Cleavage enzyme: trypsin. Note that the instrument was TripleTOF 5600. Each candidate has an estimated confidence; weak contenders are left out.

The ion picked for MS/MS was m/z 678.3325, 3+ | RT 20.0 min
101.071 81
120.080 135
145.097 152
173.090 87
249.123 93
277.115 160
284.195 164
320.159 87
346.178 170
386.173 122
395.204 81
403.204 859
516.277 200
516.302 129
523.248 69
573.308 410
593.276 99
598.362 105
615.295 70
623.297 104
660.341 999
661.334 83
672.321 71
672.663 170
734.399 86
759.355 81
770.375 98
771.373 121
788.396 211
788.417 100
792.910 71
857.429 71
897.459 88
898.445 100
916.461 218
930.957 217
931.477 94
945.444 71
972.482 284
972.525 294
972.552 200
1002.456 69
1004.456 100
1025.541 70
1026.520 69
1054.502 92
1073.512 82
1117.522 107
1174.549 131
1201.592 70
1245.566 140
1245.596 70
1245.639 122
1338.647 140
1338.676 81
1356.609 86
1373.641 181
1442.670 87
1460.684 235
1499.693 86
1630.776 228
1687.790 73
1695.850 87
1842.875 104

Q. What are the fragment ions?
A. 346.178 y4 | 403.204 y5 | 573.308 y7 | 660.341 y8 | 788.396 y9 | 916.461 y11 | 1201.592 y14 | 1338.647 y15 | 792.910 y17^2 | 857.429 y18^2 | 930.957 y19^2 | 173.090 b2 | 320.159 b3 | 1004.456 b9 | 1117.522 b10 | 1174.549 b11 | 1245.596 b12 | 623.297 b12^2 | 1373.641 b13 | 1460.684 b14 | 759.355 b15^2 | 1630.776 b16 | 1687.790 b17 | 386.173 y5-17 | 770.375 y9-18 | 771.373 y9-17 | 898.445 y11-18 | 1695.850 y18-18 | 1842.875 y19-18 | 1356.609 b13-17 | 1442.670 b14-18 | 1499.693 b15-18 | 145.097 a2 | 672.321 precursor-18^3 | 672.663 precursor-17^3 | 249.123 int FE-28 | 277.115 int FE | 101.071 imm Q | 120.080 imm F

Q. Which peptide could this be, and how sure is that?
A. TAFEFVHDGLGAQSGIGGGGR - 99%

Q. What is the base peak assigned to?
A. m/z: 660.341 | Ion: y8 | Description: the last 8 residues (SGIGGGGR), charge 1+

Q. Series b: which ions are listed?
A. b2, b3, b9, b10, b11, b12, b13, b14, b15, b16 and b17.

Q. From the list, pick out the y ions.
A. y4, y5, y7, y8, y9, y11, y14, y15, y17, y18 and y19.